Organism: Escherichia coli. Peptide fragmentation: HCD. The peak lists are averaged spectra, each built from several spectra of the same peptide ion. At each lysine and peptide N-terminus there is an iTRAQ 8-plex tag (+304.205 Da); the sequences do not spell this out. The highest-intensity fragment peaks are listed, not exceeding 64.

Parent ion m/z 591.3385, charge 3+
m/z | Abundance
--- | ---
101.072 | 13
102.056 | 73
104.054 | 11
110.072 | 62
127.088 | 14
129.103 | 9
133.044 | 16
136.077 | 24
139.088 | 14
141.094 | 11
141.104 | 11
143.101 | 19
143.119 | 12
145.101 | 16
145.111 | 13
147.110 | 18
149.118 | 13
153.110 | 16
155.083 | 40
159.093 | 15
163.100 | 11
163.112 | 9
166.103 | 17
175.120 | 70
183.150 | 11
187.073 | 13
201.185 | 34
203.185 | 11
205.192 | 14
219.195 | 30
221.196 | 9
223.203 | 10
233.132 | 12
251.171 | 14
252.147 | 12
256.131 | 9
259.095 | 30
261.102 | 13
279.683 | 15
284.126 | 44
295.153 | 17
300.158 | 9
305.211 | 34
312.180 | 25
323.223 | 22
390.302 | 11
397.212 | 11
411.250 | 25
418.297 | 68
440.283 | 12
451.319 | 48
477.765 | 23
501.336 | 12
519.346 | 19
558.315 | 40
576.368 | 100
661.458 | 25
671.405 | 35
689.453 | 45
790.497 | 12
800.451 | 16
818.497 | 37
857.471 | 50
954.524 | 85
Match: LTGLEPGELFVHR - 99%
Formula: C74[13C]7H130N21[15N]O22
Calculated mass: 1770.9935 Da
Bond coverage: 12 of 12
Organism: Escherichia coli
Order not fixed by the main ion series: none
Assignments:
ion	m/z
immonium E	102.056
immonium H	110.072
internal PG-CO	127.088
internal PG	155.083
y1	175.120
internal GE	187.073
internal EPG	284.126
y2-NH3	295.153
internal GLE	300.158
whole tag	305.211
y2	312.180
a1	390.302
internal GLEP	397.212
y3	411.250
b1	418.297
y8++	477.765
b2-H2O	501.336
b2	519.346
y4	558.315
b3	576.368
a4	661.458
y5	671.405
b4	689.453
a5	790.497
y6	800.451
b5	818.497
y7	857.471
y8	954.524